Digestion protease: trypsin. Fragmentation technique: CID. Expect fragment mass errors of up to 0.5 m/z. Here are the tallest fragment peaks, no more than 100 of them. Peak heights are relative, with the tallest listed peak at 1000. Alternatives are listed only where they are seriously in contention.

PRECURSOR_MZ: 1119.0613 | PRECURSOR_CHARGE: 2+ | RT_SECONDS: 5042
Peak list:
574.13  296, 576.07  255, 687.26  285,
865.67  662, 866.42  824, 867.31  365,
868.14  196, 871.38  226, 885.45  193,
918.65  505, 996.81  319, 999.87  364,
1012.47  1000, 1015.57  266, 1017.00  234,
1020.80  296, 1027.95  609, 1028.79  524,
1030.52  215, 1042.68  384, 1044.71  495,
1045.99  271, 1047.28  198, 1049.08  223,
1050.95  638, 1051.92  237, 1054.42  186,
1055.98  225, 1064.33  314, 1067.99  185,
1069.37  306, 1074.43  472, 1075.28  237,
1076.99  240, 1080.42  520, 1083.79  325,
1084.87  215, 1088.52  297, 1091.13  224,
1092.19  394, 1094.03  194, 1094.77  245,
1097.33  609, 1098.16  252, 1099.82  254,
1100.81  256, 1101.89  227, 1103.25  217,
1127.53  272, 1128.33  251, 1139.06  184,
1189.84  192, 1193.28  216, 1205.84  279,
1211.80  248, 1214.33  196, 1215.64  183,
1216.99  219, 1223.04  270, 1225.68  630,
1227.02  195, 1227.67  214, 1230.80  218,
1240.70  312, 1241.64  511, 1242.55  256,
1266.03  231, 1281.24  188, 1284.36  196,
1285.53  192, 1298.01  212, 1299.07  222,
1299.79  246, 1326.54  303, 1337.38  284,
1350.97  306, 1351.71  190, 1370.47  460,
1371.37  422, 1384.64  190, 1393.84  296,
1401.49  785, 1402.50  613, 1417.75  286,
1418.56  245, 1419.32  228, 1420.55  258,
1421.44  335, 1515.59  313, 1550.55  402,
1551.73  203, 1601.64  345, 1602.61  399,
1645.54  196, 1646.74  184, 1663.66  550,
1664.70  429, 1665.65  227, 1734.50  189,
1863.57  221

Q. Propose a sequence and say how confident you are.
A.
- VFFIESIC(cam)NDPDIIAENIK (99%)

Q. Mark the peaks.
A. 574.13 y5 | 687.26 y6 | 1012.47 y9 | 1127.53 y10 | 1241.64 y11 | 1401.49 y12 | 1601.64 y14 | 865.67 y15(2+) | 1069.37 y18(2+) | 1550.55 b13 | 1663.66 b14 | 1420.55 b12-17 | 1242.55 y11 isotope | 1402.50 y12 isotope | 1551.73 b13 isotope | 1602.61 y14 isotope | 1664.70 b14 isotope

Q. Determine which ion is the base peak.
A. The peak at m/z 1012.47 comes from y9, that is, the last 9 residues (PDIIAENIK), charge 1+.

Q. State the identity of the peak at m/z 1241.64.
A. m/z 1241.64 is y11: the last 11 residues (NDPDIIAENIK), charge 1+.

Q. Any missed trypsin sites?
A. No missed cleavages.